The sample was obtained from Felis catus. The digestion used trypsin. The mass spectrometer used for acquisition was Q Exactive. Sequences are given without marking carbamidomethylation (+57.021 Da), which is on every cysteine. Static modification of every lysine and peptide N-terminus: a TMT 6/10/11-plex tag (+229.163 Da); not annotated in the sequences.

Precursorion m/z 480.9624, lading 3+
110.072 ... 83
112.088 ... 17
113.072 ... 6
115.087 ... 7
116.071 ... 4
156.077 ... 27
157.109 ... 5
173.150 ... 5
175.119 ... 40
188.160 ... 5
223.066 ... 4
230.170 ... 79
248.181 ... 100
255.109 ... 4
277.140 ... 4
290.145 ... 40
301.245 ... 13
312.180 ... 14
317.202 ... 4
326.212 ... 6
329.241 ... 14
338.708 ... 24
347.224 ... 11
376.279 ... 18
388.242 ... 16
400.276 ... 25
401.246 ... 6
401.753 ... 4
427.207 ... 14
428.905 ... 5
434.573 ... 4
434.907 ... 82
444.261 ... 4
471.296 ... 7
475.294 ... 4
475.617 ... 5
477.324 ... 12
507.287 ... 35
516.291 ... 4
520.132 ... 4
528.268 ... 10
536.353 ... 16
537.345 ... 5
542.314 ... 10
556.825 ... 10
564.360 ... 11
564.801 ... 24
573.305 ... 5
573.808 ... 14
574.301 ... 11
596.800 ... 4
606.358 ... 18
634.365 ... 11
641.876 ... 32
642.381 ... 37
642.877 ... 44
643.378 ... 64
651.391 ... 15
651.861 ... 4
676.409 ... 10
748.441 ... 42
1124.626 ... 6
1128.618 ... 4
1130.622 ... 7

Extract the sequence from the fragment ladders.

In neutral form, the 3+ precursor at m/z 480.9624 has a mass of 1439.865 Da.

y-ion series, C-terminus onward, starting at 19.018 (water plus a proton):
y1 376.279: +357.261 = K(+229.16)
y2 477.324: +101.045 = T
y3 564.360: +87.036 = S
y4 651.391: +87.031 = S
y5 748.441: +97.050 = P
Beyond the last y ion, up to the whole peptide (MH+): 692.43 = a stretch that the mass alone does not identify

b ladder as read from the N-terminus, with a proton (1.007) as the base:
b1 329.241: +328.234 = V with the terminal +229.16
b2 400.276: +71.035 = A

Across the two ladders, b 400.276 to the complement of y 748.441: 293.16 = a mass that would fit H + R

From these steps alone: VA[gap 293.16]PSSTK.

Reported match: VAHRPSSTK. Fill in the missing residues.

293.16 Da is HR, whose residues add up to 293.160.
Calculated mass 1439.861 Da; observed 1439.865 Da.

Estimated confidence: 0.99
Peak annotations:
376.279,y1
477.324,y2
564.360,y3
651.391,y4
748.441,y5
556.825,y8^2
329.241,b1
400.276,b2
347.224,b4^2
634.365,y4-NH3
444.261,y6-NH3^2
676.409,b4-NH3
338.708,b4-NH3^2
301.245,a1
475.294,prec-NH3^3
110.072,immonium H
112.088,immonium R-NH3
230.170,cleaved tag